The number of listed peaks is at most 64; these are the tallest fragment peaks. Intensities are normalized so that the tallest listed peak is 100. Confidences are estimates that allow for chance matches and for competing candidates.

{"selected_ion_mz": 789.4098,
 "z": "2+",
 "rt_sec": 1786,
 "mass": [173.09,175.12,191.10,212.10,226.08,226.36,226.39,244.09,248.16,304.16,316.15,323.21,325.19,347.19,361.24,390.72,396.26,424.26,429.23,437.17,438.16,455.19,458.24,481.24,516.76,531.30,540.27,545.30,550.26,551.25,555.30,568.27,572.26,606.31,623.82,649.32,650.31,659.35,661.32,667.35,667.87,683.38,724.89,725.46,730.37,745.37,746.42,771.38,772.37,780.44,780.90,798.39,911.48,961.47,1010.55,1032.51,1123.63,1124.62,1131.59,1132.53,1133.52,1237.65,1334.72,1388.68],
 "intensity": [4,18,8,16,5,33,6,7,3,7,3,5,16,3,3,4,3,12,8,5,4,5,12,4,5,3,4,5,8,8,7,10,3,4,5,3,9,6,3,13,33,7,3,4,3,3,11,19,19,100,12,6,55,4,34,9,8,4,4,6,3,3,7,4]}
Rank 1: ENPNLVMPPKPADR, probability 99%
Elemental formula: C68H112N20O21S | Theoretical neutral mass: 1576.8032 Da | Matched intensity: 67% | Cleavages seen: 9 of 13 | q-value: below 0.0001 | Source protein: Protein flightless-1 homolog (FLII, Q13045) | Protein positions: 372-385 | Taxon: Homo sapiens | Measured neutral mass: 1576.805 Da | Order taken from the database: P3-N4, P9-K10, P11-D13
Assignments: 175.12 [y1]; 212.10 [int(NP)]; 226.08 [b2-H2O]; 244.09 [b2]; 323.21 [int(PPK)]; 325.19 [int(PNL)]; 390.72 [y7^2+]; 424.26 [int(PNLV)]; 437.17 [b4-H2O]; 438.16 [b4-NH3]; 455.19 [b4]; 458.24 [y4]; 550.26 [b5-H2O]; 551.25 [b5-NH3]; 555.30 [int(PNLVM)]; 568.27 [b5]; 650.31 [b6-NH3]; 659.35 [y12-NH3^2+]; 667.35 [b6]; 667.87 [y12^2+]; 683.38 [y6]; 724.89 [y13^2+]; 780.44 [y7]; 780.90 [precursor-NH3^2+]; 798.39 [b7]; 911.48 [y8]; 1010.55 [y9]; 1123.63 [y10]; 1334.72 [y12]

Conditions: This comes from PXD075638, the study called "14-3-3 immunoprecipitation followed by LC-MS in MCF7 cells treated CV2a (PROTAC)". Material from Homo sapiens was analysed. Pan-14-3-3 antibody immunoprecipitation from 1 mg lysate on protein A/G magnetic beads, on-bead trypsin digestion, C18 desalting; nanoLC C18 50 cm, 68 min gradient, Orbitrap Exploris 480, DDA HCD positive mode. The digestion used trypsin. Acquired on Orbitrap Exploris 480 with HCD.